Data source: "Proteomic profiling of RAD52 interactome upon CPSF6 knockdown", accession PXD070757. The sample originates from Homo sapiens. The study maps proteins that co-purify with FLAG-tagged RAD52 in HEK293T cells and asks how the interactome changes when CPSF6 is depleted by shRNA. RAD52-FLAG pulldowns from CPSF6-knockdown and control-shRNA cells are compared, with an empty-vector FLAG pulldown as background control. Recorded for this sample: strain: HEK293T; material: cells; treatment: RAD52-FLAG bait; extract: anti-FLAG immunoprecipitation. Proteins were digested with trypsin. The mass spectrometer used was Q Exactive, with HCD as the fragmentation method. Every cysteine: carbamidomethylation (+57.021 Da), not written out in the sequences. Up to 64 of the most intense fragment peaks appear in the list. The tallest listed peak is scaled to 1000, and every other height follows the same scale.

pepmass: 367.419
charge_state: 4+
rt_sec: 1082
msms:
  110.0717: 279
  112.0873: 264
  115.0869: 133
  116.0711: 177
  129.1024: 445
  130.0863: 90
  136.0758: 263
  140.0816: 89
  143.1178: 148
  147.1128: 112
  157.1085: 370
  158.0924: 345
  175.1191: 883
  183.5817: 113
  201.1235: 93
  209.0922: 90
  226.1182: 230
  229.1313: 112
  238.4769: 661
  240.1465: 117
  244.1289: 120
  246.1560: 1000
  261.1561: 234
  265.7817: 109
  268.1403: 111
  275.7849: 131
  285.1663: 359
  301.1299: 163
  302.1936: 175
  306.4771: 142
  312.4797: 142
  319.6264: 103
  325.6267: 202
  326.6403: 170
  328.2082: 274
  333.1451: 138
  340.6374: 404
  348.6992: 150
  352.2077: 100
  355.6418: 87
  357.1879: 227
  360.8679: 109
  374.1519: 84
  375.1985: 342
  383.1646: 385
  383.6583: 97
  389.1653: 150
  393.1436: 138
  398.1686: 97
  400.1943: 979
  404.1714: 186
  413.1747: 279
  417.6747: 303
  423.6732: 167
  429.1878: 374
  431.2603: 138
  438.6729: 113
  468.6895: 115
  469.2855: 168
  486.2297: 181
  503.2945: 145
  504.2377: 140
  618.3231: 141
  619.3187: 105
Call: RQDLEPSVEEAR with a calcium ion in place of two protons (+37.947 Da); the site is not settled
Posterior probability: 0.90
Measured neutral mass: 1465.647 Da
What each peak is: R-NH3 immonium at 112.0873, y(1)-H2O at 157.1085, y(1)-NH3 at 158.0924, y(1) at 175.1191, y(2)-NH3 at 229.1313, y(2) at 246.1560, b(2)-NH3 at 268.1403, b(2) at 285.1663, b(5)^2 at 340.6374, y(3)-H2O at 357.1879, y(3) at 375.1985, b(3)-NH3 at 383.1646, b(6)^2 at 389.1653, b(3) at 400.1943, b(7)-H2O^2 at 423.6732, y(8)-H2O^2 at 468.6895, y(4)-H2O at 486.2297, y(4) at 504.2377